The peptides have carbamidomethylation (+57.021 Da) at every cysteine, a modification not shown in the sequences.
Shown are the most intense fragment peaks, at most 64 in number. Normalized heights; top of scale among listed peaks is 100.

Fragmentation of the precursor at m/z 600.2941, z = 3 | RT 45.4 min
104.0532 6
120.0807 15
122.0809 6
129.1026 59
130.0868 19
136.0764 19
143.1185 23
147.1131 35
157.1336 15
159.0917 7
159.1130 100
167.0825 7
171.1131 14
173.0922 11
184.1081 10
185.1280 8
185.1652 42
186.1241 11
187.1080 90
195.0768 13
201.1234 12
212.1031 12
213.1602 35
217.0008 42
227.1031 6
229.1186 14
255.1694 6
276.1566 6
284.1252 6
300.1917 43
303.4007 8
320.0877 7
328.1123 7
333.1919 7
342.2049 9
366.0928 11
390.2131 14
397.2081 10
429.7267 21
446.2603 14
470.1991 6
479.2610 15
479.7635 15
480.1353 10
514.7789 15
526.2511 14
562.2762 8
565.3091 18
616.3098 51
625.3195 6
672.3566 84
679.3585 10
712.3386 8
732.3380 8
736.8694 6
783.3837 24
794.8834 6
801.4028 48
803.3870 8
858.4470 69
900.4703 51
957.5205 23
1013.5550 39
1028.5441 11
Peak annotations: {"858.4470": "y8", "129.1026": "y1-H2O", "616.3098": "y5", "147.1131": "y1", "957.5205": "y9", "429.7267": "y8++", "130.0868": "y1-NH3", "565.3091": "y11++", "514.7789": "y10++", "479.2610": "y9++", "479.7635": "y9++ M+1", "390.2131": "y3", "195.0768": "b2-NH3", "212.1031": "b2", "1028.5441": "y10", "679.3585": "y13++", "184.1081": "a2", "562.2762": "y16+++", "159.0917": "immonium W", "328.1123": "internal PN(deam)D", "333.1919": "y2", "284.1252": "internal PEG", "736.8694": "y14++"}
Sequence: NPN(deam)DDLTAVGGKPEGWK
Confidence: fairly confident
Mods: deamidation on N3; Molecular formula: C78H119N21O28; Theoretical neutral mass: 1797.8533 Da; Precursor mass error: +4.0 ppm; Explained intensity: 33%; Cleavages seen: 12 of 16; Stretches of unproven order: D5-L6, G10-K12, P13-E14

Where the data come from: Organisms in this study: Homo sapiens and Mus musculus. Cleavage enzyme: trypsin. Fragmentation: HCD.